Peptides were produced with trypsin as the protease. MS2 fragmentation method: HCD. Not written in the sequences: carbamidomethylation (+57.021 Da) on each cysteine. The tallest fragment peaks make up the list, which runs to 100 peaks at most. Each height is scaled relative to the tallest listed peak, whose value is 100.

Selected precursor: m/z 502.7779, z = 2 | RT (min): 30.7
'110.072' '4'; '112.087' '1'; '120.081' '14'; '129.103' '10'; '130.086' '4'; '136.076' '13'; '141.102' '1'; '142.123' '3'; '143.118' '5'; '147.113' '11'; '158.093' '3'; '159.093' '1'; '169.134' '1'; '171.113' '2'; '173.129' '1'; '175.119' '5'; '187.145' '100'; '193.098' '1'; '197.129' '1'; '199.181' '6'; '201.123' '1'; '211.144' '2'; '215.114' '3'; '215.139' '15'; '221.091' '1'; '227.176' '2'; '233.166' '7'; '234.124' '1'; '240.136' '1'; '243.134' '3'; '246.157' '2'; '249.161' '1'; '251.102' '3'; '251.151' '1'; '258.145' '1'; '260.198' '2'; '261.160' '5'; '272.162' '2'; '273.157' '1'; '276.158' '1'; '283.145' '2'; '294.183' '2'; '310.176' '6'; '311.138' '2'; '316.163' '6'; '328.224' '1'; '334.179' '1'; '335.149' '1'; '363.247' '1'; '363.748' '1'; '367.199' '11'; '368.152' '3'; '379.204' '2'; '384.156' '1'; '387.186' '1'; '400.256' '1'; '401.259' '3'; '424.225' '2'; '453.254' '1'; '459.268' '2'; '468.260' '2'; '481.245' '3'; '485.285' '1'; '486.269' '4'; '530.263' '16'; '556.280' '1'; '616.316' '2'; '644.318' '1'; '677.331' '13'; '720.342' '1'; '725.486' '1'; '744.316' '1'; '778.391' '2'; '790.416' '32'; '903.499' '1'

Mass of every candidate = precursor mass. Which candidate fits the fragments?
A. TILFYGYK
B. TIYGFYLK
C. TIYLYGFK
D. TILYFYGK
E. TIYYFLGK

Option A: TILFYGYK. Tally of matched b and y ions: 9 for A, 5 for B, 5 for C, 7 for D and 4 for E.

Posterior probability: 99%
Annotation:
120.08  imm(F)
129.10  y1-18
130.09  y1-17
136.08  imm(Y)
147.11  y1
187.15  a2
193.10  int. YG-28
197.13  b2-18
199.18  int. IL-28
215.14  b2
221.09  int. YG
227.18  int. IL
233.17  int. LF-28
261.16  int. LF
283.15  int. FY-28
310.18  y2
311.14  int. FY
328.22  b3
367.20  y3
384.16  int. YGY
424.23  int. LFY
481.25  int. LFYG
530.26  y4
677.33  y5
790.42  y6
903.50  y7